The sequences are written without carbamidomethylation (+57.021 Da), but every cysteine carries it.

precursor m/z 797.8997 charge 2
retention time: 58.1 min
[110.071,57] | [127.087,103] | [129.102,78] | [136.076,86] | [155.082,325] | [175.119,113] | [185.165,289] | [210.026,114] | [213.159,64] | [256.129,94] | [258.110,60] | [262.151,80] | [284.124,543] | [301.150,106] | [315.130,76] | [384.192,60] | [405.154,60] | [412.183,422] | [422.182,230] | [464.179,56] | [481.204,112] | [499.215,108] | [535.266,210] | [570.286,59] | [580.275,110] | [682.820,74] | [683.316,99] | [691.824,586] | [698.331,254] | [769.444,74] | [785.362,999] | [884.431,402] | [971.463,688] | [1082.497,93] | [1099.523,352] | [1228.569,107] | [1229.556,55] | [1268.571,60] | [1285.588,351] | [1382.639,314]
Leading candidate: LVPGEQSVSYICSR (secure, 99%)
Chemical formula: C68H111N19O23S
Monoisotopic mass: 1593.7821 Da
Precursor error: +1.7 ppm
Intensity explained: 87%
Bonds covered: 12 of 13
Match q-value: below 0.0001
Source protein: CMGC kinase, GSK family TgPK3 (BN1205_081010, B9Q1F6)
Protein's organism: Toxoplasma gondii
Peak assignments:
- 127.087: int. PG-CO
- 136.076: Imm-Y
- 155.082: int. PG
- 175.119: y1
- 185.165: a2
- 213.159: b2
- 258.110: int. EQ
- 262.151: y2
- 284.124: int. PGE
- 315.130: int. GEQ
- 405.154: y3-NH3
- 412.183: int. PGEQ
- 422.182: y3
- 499.215: int. PGEQS
- 535.266: y4
- 682.820: y12-H2O²⁺
- 683.316: y12-NH3²⁺
- 691.824: y12²⁺
- 698.331: y5
- 785.362: y6
- 884.431: y7
- 971.463: y8
- 1082.497: y9-NH3
- 1099.523: y9
- 1228.569: y10
- 1285.588: y11
- 1382.639: y12

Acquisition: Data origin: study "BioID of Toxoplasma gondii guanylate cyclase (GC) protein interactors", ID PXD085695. In terms of species, the sample is from Toxoplasma gondii RH. Sample conditions: strain: RH; material: tachyzoites (purified from human foreskin fibroblasts); treatment: biotin 160 µM; time: 18 h; medium: D10 medium on human foreskin fibroblasts; extract: streptavidin pull-down of biotinylated proteins, on-bead trypsin digest. Digestion protease: trypsin. Measurements were performed with Q Exactive as the instrument.